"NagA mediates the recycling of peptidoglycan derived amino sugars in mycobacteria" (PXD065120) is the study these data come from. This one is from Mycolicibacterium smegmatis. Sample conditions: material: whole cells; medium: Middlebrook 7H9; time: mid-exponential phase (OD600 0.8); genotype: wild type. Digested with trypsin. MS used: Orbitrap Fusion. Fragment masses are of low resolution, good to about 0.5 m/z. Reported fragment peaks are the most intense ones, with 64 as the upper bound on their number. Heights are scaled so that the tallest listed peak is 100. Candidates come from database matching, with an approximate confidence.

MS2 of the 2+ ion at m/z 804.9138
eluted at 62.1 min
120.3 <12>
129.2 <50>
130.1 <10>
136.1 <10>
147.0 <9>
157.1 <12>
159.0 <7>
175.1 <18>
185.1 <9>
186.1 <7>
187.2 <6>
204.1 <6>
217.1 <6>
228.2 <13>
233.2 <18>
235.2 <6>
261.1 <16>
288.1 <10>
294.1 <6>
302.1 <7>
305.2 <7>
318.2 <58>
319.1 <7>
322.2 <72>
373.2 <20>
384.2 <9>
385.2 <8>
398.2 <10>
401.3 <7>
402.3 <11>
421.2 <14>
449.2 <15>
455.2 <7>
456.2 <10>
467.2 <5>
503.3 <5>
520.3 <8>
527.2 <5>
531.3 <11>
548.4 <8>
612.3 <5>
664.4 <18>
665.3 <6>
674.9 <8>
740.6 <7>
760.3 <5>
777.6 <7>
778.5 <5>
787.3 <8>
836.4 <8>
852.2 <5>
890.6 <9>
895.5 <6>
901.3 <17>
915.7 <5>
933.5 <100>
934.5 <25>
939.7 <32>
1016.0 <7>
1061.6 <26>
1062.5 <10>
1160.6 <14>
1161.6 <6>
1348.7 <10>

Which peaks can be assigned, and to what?
ion	m/z
y1-H2O	157.1
y1	175.1
a2	233.2
b2	261.1
y2-NH3	305.2
b3	318.2
y2	322.2
a4	421.2
b4	449.2
y8^2	467.2
a5	520.3
y9^2 or b5-NH3	531.3
b5	548.4
y5	664.4
y5 isotope	665.3
y12^2	674.9
y7	836.4
y8	933.5
y8 isotope	934.5
y9	1061.6
y9 isotope	1062.5
y10	1160.6
y10 isotope	1161.6
y12	1348.7

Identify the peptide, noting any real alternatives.
FLGMVKPGDQVDFR - near certain

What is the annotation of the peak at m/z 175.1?
Ion: y1. m/z: 175.1. Corresponds to the last residue (R), charge 1+.

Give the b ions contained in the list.
b2, b3, b4 and b5.

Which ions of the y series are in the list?
y1, y2, y5, y7, y8, y9, y10 and y12.